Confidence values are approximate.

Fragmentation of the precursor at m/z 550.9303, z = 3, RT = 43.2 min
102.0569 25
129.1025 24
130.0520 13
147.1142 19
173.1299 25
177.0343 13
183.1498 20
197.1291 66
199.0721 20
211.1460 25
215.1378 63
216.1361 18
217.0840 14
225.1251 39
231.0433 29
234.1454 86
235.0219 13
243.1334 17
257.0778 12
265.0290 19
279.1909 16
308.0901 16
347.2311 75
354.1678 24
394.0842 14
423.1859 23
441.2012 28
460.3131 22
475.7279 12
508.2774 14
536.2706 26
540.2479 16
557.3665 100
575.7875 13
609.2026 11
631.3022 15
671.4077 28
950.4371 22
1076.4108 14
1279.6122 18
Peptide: ELESIC[Glutathione]NPIISK
Estimated probability: 70%
Lower-ranked matches: ELESLC[Glutathione]NPIISK (confidence 15%)
Leucine and isoleucine cannot be told apart here.
Precursor neutral mass: 1649.769 Da
Peak assignments under the best match:
| m/z | ion |
|---|---|
| 557.3665 | y5 |
| 234.1454 | y2 |
| 347.2311 | y3 |
| 215.1378 | a2 |
| 225.1251 | b2-H2O |
| 441.2012 | b4-H2O |
| 671.4077 | y6 |
| 211.1460 | int PI |
| 102.0569 | a1 |
| 354.1678 | b3-H2O |
| 129.1025 | y1-H2O |
| 460.3131 | y4 |
| 183.1498 | int PI-CO |
| 199.0721 | int ES-H2O |
| 147.1142 | y1 |
| 216.1361 | y2-H2O |
| 1279.6122 | y9 |
| 243.1334 | b2 |
| 279.1909 | y5++ |
| 540.2479 | y7++ |
| 631.3022 | y9-H2O++ |
| 1076.4108 | b7-H2O |
| 217.0840 | int ES |
| 609.2026 | int SIC[Glutathione] |

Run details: Recorded for this sample: organism: Hordeum vulgare; strain: Golden Promise; material: embryo; extract: phosphopeptide enrichment (HAMMOC, titania). The enzyme used for digestion was trypsin. Run on TripleTOF 5600.